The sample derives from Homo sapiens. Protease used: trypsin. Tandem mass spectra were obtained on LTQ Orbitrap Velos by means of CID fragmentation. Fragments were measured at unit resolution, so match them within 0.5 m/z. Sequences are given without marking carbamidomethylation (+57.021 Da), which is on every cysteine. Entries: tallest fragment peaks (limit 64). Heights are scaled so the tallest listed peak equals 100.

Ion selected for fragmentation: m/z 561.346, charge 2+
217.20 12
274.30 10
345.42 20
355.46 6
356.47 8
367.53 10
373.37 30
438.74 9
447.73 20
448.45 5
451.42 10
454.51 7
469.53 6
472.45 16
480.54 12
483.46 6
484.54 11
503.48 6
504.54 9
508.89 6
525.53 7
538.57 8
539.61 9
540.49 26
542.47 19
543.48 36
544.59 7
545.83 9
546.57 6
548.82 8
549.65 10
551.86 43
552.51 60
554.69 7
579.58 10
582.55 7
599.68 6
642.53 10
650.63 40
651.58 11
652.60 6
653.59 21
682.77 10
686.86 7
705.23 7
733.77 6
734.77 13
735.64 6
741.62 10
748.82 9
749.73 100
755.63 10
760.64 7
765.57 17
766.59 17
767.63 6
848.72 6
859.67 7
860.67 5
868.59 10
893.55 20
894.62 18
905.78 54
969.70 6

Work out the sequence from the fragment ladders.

The precursor m/z of 561.346 at charge 2+ translates to a neutral mass of 1120.677 Da.

y ladder (C-terminus first), start = water + proton (19.018):
y? 367.53: +348.51 = an unresolved gap
y? 480.54: +113.01 = L/I
y? 579.58: +99.04 = V
y? 650.63: +71.05 = A
y? 749.73: +99.10 = V
y? 848.72: +98.99 = V
y? 905.78: +57.06 = G
Taking the last y ion from MH+ leaves 215.90 = perhaps D + T, or E + S (order unknown)

b-ion ladder, read starting at the N-terminus, from a single proton (1.007):
b2 217.20: +216.19 = perhaps D + T, or E + S (order unknown)
b3 274.30: +57.10 = G
b4 373.37: +99.07 = V
b5 472.45: +99.08 = V
b6 543.48: +71.03 = A
b7 642.53: +99.05 = V
b8 755.63: +113.10 = L/I
b9 868.59: +112.96 = L/I
b10 969.70: +101.11 = T
Delta (MH+ - H2O - last b): 133.97 = an unresolved gap

Together the steps give [216.19 Da]GVVAVLLT[133.97 Da], with each open stretch written as its mass. Any L could be I.

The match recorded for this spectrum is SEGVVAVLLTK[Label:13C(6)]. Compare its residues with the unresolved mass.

216.19 Da is SE, whose residues add up to 216.075.
133.97 Da is K[Label:13C(6)], whose residues add up to 134.115.
Total: 1120.680 Da calculated, 1120.677 Da from the precursor.

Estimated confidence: very strong
Annotation:
ion	m/z
y7	749.73
precursor-H2O++	552.51
y9	905.78
y6	650.63
b6	543.48
b4	373.37
a4	345.42
b5	472.45
b2	217.20
y4	480.54
y6 iso1	651.58
y5	579.58
y3	367.53
b9	868.59
b3	274.30
b7	642.53
b8	755.63
b6 iso1	544.59
b6-H2O	525.53
b5-H2O	454.51
b10	969.70
y8	848.72
b4-H2O	355.46